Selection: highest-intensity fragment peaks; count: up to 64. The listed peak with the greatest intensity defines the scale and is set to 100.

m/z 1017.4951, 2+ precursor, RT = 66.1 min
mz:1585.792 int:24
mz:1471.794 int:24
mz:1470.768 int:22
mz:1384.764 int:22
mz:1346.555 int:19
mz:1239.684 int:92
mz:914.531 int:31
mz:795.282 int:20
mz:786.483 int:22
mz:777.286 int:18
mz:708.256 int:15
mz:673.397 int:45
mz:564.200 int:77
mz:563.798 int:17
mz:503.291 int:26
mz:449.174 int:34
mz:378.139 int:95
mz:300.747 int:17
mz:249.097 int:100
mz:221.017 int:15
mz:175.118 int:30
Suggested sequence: [-17.0265]-QHEADSGSPEVQIAVLTNR (99%)
Modifications: cyclisation to pyroglutamate on the N-terminus; Elemental formula: C85H136N26O32; Precursor error: -2.8 ppm; Bond coverage: 11 of 18; Protein match: Small ribosomal subunit protein uS15 (rpsO, A0A0K2GIR7); Residues: 17-35; Species: Nitrospira moscoviensis; Precursor neutral mass: 2032.976 Da
Labelled peaks: 175.118 is y1, 249.097 is b2, 378.139 is b3, 449.174 is b4, 503.291 is y4, 564.200 is b5, 673.397 is y6, 708.256 is b7, 777.286 is b8-H2O, 786.483 is y7, 795.282 is b8, 914.531 is y8, 1239.684 is y11, 1470.768 is y14, 1585.792 is y15

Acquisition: Organism of origin: Nitrospira moscoviensis. Sample conditions: run type: fraction series; strain: M-1; genome: NZ_CP011801.1; material: cells; medium: NOB mineral salts medium with nitrite; setting: membrane bioreactor, steady state; extract: soluble protein fraction, high pH reversed-phase fractionated; fraction: high pH fraction 3. Proteins were proteolysed with trypsin. Data acquired on Q Exactive.